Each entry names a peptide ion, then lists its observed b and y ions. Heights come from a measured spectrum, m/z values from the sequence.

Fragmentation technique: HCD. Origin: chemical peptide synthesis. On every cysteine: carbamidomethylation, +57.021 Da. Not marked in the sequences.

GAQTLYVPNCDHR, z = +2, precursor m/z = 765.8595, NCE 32
(129.066, 4.4) [b2]
(175.119, 7.9) [y1]
(257.124, 9.1) [b3]
(312.178, 41.1) [y2]
(358.172, 13.7) [b4]
(399.669, 3.8) [y6(2+)]
(471.256, 8.2) [b5]
(587.235, 1.9) [y4]
(634.320, 4.3) [b6]
(798.331, 100.0) [y6]
(897.400, 38.6) [y7]
(1060.463, 63.0) [y8]
(1173.547, 14.2) [y9]
(1274.595, 14.1) [y10]

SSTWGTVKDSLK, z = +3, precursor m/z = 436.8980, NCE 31
(147.113, 100.0) [y1]
(175.071, 35.5) [b2]
(260.197, 11.0) [y2]
(347.229, 24.6) [y3]
(424.248, 32.2) [y8(2+)]
(462.256, 32.1) [y4]
(517.287, 47.7) [y9(2+)]
(567.811, 40.0) [y10(2+)]
(590.351, 26.3) [y5]
(611.327, 13.7) [y11(2+)]
(689.419, 15.7) [y6]
(790.467, 15.8) [y7]
(847.488, 92.6) [y8]
(1033.568, 7.7) [y9]

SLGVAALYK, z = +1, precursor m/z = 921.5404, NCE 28
(147.113, 13.5) [y1]
(258.145, 21.1) [b3]
(310.176, 45.4) [y2]
(357.213, 23.1) [b4]
(423.260, 66.8) [y3]
(428.250, 30.1) [b5]
(494.297, 75.0) [y4]
(499.287, 100.0) [b6]
(565.334, 70.0) [y5]
(612.372, 60.6) [b7]
(664.403, 13.6) [y6]
(721.424, 44.4) [y7]
(775.435, 27.1) [b8]

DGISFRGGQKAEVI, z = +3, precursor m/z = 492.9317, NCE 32
(132.102, 26.8) [y1]
(173.056, 14.2) [b2]
(231.170, 13.3) [y2]
(286.140, 8.2) [b3]
(360.213, 1.4) [y3]
(373.172, 1.6) [b4]
(431.250, 2.1) [y4]
(479.277, 2.9) [y9(2+)]
(552.812, 11.4) [y10(2+)]
(596.328, 100.0) [y11(2+)]
(623.812, 4.4) [b12(2+)]
(652.870, 8.6) [y12(2+)]
(673.347, 1.8) [b13(2+)]
(676.341, 1.0) [b6]
(681.380, 2.9) [y13(2+)]
(801.446, 0.7) [y8]
(918.443, 1.8) [b9]

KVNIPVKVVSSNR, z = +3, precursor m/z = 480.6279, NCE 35
(175.119, 33.1) [y1]
(228.171, 5.0) [b2]
(289.162, 2.5) [y2]
(376.194, 9.4) [y3]
(395.233, 11.8) [y7(2+)]
(439.795, 6.0) [b8(2+)]
(444.767, 1.9) [y8(2+)]
(455.298, 27.5) [b4]
(463.226, 70.3) [y4]
(493.293, 25.4) [y9(2+)]
(549.835, 4.3) [y10(2+)]
(552.350, 5.5) [b5]
(562.294, 100.0) [y5]
(606.857, 5.6) [y11(2+)]
(651.419, 29.7) [b6]
(656.391, 97.7) [y12(2+)]
(661.363, 69.4) [y6]
(779.514, 7.2) [b7]
(789.458, 22.2) [y7]
(888.526, 3.4) [y8]
(985.579, 17.6) [y9]

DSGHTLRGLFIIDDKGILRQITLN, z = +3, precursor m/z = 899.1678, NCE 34
(133.061, 48.7) [y1]
(203.066, 1.6) [b2]
(246.145, 21.9) [y2]
(347.193, 5.0) [y3]
(384.193, 2.7) [b7(2+)]
(397.147, 13.0) [b4]
(412.704, 7.3) [b8(2+)]
(469.246, 36.9) [b9(2+)]
(498.194, 7.6) [b5]
(542.780, 100.0) [b10(2+)]
(578.364, 13.4) [y10(2+)]
(599.322, 44.1) [b11(2+)]
(611.278, 2.1) [b6]
(635.878, 10.4) [y11(2+)]
(655.864, 9.5) [b12(2+)]
(693.391, 3.8) [y12(2+)]
(713.378, 18.5) [b13(2+)]
(744.436, 13.0) [y6]
(767.379, 5.2) [b7]
(770.891, 17.7) [b14(2+)]
(824.401, 4.1) [b8]
(834.939, 6.9) [b15(2+)]
(857.520, 19.8) [y7]
(863.450, 17.1) [b16(2+)]
(919.992, 3.5) [b17(2+)]
(937.485, 14.2) [b9]
(970.604, 9.9) [y8]
(976.534, 2.6) [b18(2+)]
(1027.626, 50.0) [y9]
(1054.584, 6.1) [b19(2+)]
(1084.553, 23.3) [b10]
(1118.614, 6.2) [b20(2+)]
(1150.178, 2.8) [y20(2+)]
(1155.721, 8.9) [y10]
(1175.156, 4.3) [b21(2+)]
(1197.637, 16.8) [b11]
(1225.679, 5.3) [b22(2+)]
(1270.748, 5.0) [y11]
(1282.221, 2.9) [b23(2+)]
(1310.722, 6.9) [b12]
(1385.775, 6.5) [y12]
(1425.749, 8.0) [b13]
(1540.775, 2.9) [b14]

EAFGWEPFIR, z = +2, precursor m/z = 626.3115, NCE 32
(175.119, 14.8) [y1]
(201.087, 21.7) [b2]
(288.203, 4.7) [y2]
(348.155, 2.5) [b3]
(405.177, 2.0) [b4]
(424.227, 1.4) [y6(2+)]
(435.271, 2.5) [y3]
(526.272, 0.9) [y8(2+)]
(532.324, 100.0) [y4]
(591.256, 2.0) [b5]
(661.367, 51.3) [y5]
(720.299, 0.8) [b6]
(847.446, 28.0) [y6]
(904.468, 63.9) [y7]
(1051.536, 16.8) [y8]
(1122.573, 1.1) [y9]

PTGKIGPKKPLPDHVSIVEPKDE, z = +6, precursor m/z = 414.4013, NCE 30
(148.060, 3.4) [y1]
(199.108, 14.1) [b2]
(244.621, 25.7) [y4(2+)]
(256.129, 2.1) [b3]
(263.087, 4.0) [y2]
(277.668, 1.0) [b6(2+)]
(335.547, 0.9) [b10(3+)]
(373.241, 15.8) [b11(3+)]
(384.224, 8.6) [b4]
(390.242, 6.4) [b8(2+)]
(391.182, 30.5) [y3]
(443.934, 4.5) [b13(3+)]
(454.290, 27.8) [b9(2+)]
(488.235, 100.0) [y4]
(489.621, 86.9) [b14(3+)]
(497.308, 8.5) [b5]
(502.816, 2.5) [b10(2+)]
(522.644, 43.8) [b15(3+)]
(551.654, 83.9) [b16(3+)]
(559.358, 7.0) [b11(2+)]
(589.349, 6.0) [b17(3+)]
(617.278, 2.5) [y5]
(665.398, 7.6) [b13(2+)]
(733.928, 10.4) [b14(2+)]
(740.435, 1.0) [b21(3+)]
(779.477, 7.4) [b8]
(783.462, 3.9) [b15(2+)]
(826.978, 8.0) [b16(2+)]
(907.572, 4.5) [b9]
(1117.709, 0.9) [b11]

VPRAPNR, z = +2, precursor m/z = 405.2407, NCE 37
(175.119, 100.0) [y1]
(197.128, 4.0) [b2]
(307.180, 3.5) [y5(2+)]
(353.230, 11.9) [b3]
(355.706, 45.3) [y6(2+)]
(386.215, 23.8) [y3]
(457.252, 61.9) [y4]
(635.362, 16.9) [b6]